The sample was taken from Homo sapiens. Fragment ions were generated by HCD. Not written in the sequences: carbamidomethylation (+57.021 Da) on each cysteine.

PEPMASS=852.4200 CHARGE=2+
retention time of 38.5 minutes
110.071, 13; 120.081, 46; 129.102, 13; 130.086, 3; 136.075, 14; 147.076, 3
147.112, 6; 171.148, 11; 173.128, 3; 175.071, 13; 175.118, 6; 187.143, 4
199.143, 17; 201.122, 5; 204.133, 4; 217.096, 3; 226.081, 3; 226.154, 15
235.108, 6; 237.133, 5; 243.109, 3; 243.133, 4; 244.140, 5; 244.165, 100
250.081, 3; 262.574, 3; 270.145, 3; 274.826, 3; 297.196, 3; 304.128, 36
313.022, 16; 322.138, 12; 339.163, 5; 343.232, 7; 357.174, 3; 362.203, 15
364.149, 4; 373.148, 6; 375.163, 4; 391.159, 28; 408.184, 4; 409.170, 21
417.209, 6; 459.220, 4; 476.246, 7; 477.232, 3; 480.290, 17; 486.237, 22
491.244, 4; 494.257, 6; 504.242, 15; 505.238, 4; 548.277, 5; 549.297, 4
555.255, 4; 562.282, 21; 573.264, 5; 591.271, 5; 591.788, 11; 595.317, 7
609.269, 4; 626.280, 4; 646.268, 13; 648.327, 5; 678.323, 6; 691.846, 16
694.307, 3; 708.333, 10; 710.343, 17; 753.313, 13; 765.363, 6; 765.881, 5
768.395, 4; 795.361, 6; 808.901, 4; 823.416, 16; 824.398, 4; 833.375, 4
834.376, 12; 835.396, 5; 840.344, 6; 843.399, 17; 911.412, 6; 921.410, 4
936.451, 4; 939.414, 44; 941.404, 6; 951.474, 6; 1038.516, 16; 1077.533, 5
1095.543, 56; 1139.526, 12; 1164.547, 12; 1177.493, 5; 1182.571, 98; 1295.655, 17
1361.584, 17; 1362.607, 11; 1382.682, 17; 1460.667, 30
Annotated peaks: imm. H at 110.071, imm. F at 120.081, y1-H2O at 129.102, y1-NH3 at 130.086, a2 at 147.076, y1 at 147.112, internal-SL-CO at 173.128, b2 at 175.071, internal-SL at 201.122, internal-SF-H2O at 217.096, y2-H2O at 226.154, internal-SF at 235.108, internal-HV at 237.133, y2 at 244.165, b3-H2O at 304.128, b3 at 322.138, y3 at 343.232, internal-QID at 357.174, b4-H2O at 391.159, b4 at 409.170, y8++ at 476.246, y4 at 480.290, b5-H2O at 504.242, y10++ at 548.277, b6-H2O at 591.271, y11++ at 591.788, y5 at 595.317, y12++ at 648.327, y13++ at 691.846, y6 at 710.343, y15++ at 808.901, precursor-H2O++ at 843.399, y9 at 1038.516, y10-H2O at 1077.533, y10 at 1095.543, y11 at 1182.571, y12 at 1295.655, b13 at 1361.584, y13 at 1382.682, b14 at 1460.667
Putative peptide: SSFSLSGSQIDDHVPK, 0.90
Mods: none | Chemical formula: C73H114N20O27 | Precursor error: +5.4 ppm | Explained intensity: 61% | Protein match: Dihydropyrimidinase-related protein 5 (DPYSL5, Q9BPU6) | Observed mass: 1702.825 Da | Stretches of unproven order: Q9-I10